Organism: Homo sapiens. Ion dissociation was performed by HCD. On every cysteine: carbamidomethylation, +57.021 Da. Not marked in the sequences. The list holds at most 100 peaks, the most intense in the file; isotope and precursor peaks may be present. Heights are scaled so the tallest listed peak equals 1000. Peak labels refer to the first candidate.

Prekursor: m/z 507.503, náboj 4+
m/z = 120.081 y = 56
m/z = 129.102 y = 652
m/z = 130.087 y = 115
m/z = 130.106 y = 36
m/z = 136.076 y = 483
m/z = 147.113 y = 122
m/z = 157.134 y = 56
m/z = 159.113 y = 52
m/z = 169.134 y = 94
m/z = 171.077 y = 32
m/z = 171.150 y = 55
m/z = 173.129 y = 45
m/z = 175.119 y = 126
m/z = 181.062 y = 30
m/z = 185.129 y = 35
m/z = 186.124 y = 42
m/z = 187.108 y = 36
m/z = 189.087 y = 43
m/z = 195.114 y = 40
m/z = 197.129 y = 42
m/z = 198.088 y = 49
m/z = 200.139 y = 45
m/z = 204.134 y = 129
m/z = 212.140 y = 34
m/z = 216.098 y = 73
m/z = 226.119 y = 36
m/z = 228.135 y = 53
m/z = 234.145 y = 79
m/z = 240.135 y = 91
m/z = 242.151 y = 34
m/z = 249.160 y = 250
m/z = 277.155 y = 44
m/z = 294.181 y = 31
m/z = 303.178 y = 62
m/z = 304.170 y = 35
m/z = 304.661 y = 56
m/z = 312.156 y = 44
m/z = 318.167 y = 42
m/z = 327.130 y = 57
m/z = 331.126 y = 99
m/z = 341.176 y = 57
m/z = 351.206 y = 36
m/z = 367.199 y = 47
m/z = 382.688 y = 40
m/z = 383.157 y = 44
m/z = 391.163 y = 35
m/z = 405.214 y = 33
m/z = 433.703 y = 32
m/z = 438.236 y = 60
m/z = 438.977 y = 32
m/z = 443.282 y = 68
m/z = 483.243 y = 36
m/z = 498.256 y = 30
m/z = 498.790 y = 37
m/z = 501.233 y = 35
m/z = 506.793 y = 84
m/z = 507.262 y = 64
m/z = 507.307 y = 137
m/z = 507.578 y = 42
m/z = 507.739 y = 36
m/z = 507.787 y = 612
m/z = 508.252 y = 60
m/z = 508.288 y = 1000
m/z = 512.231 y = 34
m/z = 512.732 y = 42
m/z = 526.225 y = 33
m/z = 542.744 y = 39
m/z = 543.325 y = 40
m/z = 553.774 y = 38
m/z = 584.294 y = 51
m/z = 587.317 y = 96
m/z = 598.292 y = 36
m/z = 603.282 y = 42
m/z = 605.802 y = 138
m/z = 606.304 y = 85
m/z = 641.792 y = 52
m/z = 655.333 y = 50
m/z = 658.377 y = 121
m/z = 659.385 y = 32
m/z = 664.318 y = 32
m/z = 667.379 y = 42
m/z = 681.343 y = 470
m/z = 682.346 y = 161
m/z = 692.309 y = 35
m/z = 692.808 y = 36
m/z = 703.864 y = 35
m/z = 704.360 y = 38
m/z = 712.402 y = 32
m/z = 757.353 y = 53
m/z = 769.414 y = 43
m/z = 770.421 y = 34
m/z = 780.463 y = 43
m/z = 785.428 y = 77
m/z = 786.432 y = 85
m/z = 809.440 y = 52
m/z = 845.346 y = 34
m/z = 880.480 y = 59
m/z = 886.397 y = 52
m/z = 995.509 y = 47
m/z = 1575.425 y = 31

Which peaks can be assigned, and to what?
175.119 y1 +R, 483.243 y4 +GHN, 584.294 y5 +T, 681.343 y6 +P, 341.176 y6²⁺, 809.440 y7 +K, 880.480 y8 +A, 995.509 y9 +D, 498.256 y9²⁺, 605.802 y11²⁺ +SQ, 655.333 y12²⁺ +V, 703.864 y13²⁺ +P, 277.155 b2 +YI, 405.214 b3 +Q, 664.318 y6-NH3, 553.774 y10-NH3²⁺, 603.282 b5-H2O, 249.160 a2, 331.126 SQD internal, 136.076 immonium Y, 606.304 y11²⁺ iso1, 682.346 y6 iso1, 704.360 y13²⁺ iso1

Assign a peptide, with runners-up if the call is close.
YIQSEPVSQDAKPTGHNR
Match confidence: very high, 99%
Other candidates: none

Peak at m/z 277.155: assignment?
The annotation at m/z 277.155 is b2, which stands for the first 2 residues (YI), charge 1+.